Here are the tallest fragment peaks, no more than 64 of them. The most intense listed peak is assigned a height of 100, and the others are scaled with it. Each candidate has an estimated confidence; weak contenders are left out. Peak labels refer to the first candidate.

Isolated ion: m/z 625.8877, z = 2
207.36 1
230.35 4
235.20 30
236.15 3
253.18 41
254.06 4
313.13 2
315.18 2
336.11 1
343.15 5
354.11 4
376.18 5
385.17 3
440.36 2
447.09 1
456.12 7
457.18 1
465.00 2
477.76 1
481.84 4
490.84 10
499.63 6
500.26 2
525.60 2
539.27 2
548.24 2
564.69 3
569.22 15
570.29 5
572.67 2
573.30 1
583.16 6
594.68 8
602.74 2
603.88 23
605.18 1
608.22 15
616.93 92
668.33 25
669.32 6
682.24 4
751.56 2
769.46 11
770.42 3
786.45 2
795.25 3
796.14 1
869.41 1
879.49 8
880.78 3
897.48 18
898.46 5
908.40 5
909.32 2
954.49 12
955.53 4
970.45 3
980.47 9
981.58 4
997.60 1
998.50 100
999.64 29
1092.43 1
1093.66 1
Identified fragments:
253.18,y2+
343.15,b1+
354.11,y3+
456.12,b2+
457.18,b2+ iso1
569.22,b3+
570.29,b3+ iso1
583.16,y5+
616.93,prec-H2O++
668.33,b4+
669.32,b4+ iso1
682.24,y6+
751.56,b5-H2O+
769.46,b5+
770.42,b5+ iso1
795.25,y7+
796.14,y7+ iso1
879.49,b6-H2O+
897.48,b6+
898.46,b6+ iso1
908.40,y8+
909.32,y8+ iso1
970.45,a7+
980.47,b7-H2O+
998.50,b7+
999.64,b7+ iso1
First choice: [TMT6plex]-ILIVTQTPH (confidence 0.99)
Chemical formula: C55[13C]4H100N13[15N]O15
Monoisotopic mass: 1249.7597 Da
Precursor error: +0.9 ppm
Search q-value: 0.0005
Species: Homo sapiens
Specificity: one end was not made by the enzyme
Order taken from the database: P8-H9

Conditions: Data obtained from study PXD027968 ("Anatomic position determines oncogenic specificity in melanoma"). Species of origin: Homo sapiens. Cell lysis, anti-V5 immunoprecipitation on Protein G beads, on-bead trypsin/LysC digestion, TMT11-plex labelling, high-pH reversed-phase fractionation into 4 fractions; EASY-nLC 1200 with Orbitrap Fusion Lumos, MS3 SPS. Protease for the digest: trypsin. Instrument: Orbitrap Fusion Lumos (fragmentation by CID). Fragments were measured at unit resolution, so match them within 0.5 m/z.